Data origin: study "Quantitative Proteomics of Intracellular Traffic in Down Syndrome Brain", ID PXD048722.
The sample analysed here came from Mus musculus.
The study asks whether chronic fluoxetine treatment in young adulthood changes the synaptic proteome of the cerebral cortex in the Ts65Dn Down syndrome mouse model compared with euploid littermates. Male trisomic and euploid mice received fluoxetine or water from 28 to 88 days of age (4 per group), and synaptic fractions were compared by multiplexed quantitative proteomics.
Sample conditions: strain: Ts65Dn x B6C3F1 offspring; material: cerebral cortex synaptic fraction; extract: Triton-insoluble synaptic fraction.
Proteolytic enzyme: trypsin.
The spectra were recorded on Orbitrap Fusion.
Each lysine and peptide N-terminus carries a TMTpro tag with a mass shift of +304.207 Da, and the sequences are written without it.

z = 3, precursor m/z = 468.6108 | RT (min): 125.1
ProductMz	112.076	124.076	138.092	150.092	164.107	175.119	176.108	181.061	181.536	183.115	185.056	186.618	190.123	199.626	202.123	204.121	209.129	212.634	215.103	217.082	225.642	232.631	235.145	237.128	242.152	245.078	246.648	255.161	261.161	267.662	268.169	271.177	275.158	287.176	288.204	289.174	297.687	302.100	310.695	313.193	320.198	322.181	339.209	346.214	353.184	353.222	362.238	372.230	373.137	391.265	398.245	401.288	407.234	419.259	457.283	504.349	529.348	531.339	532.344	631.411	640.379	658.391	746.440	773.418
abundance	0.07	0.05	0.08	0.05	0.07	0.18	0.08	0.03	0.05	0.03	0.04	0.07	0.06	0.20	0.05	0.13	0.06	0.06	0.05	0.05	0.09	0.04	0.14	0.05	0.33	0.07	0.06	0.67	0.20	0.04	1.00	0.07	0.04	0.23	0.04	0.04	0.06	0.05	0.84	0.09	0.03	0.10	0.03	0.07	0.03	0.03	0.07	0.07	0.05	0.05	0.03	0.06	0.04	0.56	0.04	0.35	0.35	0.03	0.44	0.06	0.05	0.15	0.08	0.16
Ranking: {"GGIVDEGALLR": "99%"}
Theoretical neutral mass: 1402.8105 Da | Mass error: +0.1 ppm | Explained intensity: 36% | Cleavages seen: 9 of 10 | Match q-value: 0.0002 | Taxon: Mus musculus | Precursor neutral mass: 1402.811 Da | Residues the ladder does not order: G7-A8
Ion assignments: b2 (419.259), b3 (532.344), y5 (529.348), a3 (504.349), int(GAL) (242.152), y1 (175.119), y7 (773.418), y6 (658.391), b5 (746.440), b1 (362.238), y2-NH3 (271.177), y3 (401.288), b4 (631.411), int(DEGA) (373.137), a2 (391.265), int(DEG) (302.100), y6-H2O (640.379), y2 (288.204)